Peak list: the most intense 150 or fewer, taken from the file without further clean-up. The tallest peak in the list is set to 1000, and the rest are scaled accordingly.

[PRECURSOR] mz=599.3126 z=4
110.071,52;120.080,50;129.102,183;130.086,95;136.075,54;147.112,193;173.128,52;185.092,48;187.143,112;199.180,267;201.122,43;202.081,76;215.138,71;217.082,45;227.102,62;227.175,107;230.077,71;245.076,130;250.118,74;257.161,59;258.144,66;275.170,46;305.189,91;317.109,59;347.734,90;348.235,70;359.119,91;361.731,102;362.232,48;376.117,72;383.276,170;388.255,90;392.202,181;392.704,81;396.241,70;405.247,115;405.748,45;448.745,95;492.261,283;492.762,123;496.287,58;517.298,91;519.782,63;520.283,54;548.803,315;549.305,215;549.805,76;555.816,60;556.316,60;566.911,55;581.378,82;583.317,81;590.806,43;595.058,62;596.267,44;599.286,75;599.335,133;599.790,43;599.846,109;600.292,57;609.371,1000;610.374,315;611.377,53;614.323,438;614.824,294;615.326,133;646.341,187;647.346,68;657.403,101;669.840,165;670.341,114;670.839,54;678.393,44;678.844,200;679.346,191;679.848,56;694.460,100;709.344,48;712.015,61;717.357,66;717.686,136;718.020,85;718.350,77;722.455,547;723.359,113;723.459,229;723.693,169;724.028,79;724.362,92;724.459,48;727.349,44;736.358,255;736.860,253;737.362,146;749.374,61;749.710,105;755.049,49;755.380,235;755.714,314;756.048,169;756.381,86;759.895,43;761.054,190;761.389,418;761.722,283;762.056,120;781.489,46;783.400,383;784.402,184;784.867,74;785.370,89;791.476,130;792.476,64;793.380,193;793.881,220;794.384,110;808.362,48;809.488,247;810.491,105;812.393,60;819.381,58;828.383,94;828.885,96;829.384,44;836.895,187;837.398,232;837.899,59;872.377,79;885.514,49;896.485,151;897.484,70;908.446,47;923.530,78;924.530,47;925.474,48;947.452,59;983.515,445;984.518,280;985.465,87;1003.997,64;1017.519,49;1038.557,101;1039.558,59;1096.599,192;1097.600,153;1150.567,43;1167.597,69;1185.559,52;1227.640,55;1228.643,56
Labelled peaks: 110.07 [imm. H] | 129.10 [y1-H2O] | 130.09 [y1-NH3] | 147.11 [y1] | 173.13 [int(LS-CO)] | 199.18 [a2] | 201.12 [int(LS)] | 202.08 [int(SN)] | 217.08 [int(DE-CO)] | 227.10 [int(PE)] | 227.18 [b2] | 230.08 [int(ND)] | 245.08 [int(DE)] | 257.16 [y2-H2O] | 258.14 [y2-NH3] | 275.17 [y2] | 305.19 [b5++] | 317.11 [int(SND)] | 359.12 [int(NDE)] | 361.73 [b6++] | 362.23 [b6++ isotope] | 376.12 [int(DEM)] | 383.28 [b3] | 388.26 [y3] | 392.20 [y6++] | 392.70 [y6++ isotope] | 396.24 [b7-H2O++] | 405.25 [b7++] | 405.75 [b7++ isotope] | 448.75 [y7++] | 492.26 [y8++] | 492.76 [y8++ isotope] | 496.29 [int(LRPE)] | 517.30 [y4] | 519.78 [b9++] | 520.28 [b9++ isotope] | 548.80 [y9++] | 549.31 [y9++ isotope] | 549.81 [y9++ 2nd isotope] | 581.38 [a5] | 595.06 [precursor-NH3++++] | 609.37 [b5] | 610.37 [b5 isotope] | 611.38 [b5 2nd isotope] | 614.32 [y10++] | 614.82 [y10++ isotope] | 615.33 [y10++ 2nd isotope] | 646.34 [y5] | 647.35 [y5 isotope] | 669.84 [y11-H2O++] | 670.34 [y11-H2O++ isotope] | 670.84 [y11-H2O++ 2nd isotope] | 678.84 [y11++] | 679.35 [y11++ isotope] | 679.85 [y11++ 2nd isotope] | 694.46 [a6] | 722.46 [b6] | 723.36 [y18+++] | 723.46 [b6 isotope] | 723.69 [y18+++ isotope] | 724.03 [y18+++ 2nd isotope] | 724.36 [y18+++ 3rd isotope] | 727.35 [y12-H2O++] | 736.36 [y12++] | 736.86 [y12++ isotope] | 737.36 [y12++ 2nd isotope] | 761.05 [y19+++] | 761.39 [y19+++ isotope] | 761.72 [y19+++ 2nd isotope] | 762.06 [y19+++ 3rd isotope] | 781.49 [a7] | 783.40 [y6] | 784.40 [y6 isotope] | 784.87 [y13-NH3++] | 785.37 [y13-NH3++ isotope] | 791.48 [b7-H2O] | 792.48 [b7-H2O isotope] | 793.38 [y13++] | 793.88 [y13++ isotope] | 794.38 [y13++ 2nd isotope] | 809.49 [b7] | 810.49 [b7 isotope] | 828.38 [y14-NH3++] | 828.89 [y14-NH3++ isotope] | 829.38 [y14-NH3++ 2nd isotope] | 836.90 [y14++] | 837.40 [y14++ isotope] | 837.90 [y14++ 2nd isotope] | 896.49 [y7] | 897.48 [y7 isotope] | 923.53 [b8] | 924.53 [b8 isotope] | 983.52 [y8] | 984.52 [y8 isotope] | 1004.00 [b17++] | 1038.56 [b9] | 1039.56 [b9 isotope] | 1096.60 [y9] | 1097.60 [y9 isotope] | 1150.57 [b10-NH3] | 1167.60 [b10] | 1227.64 [y10] | 1228.64 [y10 isotope]
Peptide call: ILRPELSNDEMLSLHEELQK
Reliability: secure
Modified residues: none; Elemental formula: C103H172N28O35S; Observed mass: 2393.221 Da; Order taken from the database: P4-E5

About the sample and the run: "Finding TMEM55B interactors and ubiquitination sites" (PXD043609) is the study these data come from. Organism of origin: Homo sapiens. Recorded for this sample: strain: U2OS; material: cells; genotype: overexpression of TMEM55B-GFP; extract: GFP immunoprecipitation, gel bands. Proteolytic enzyme: trypsin. The instrument was Orbitrap Fusion Lumos, and the fragmentation method was HCD.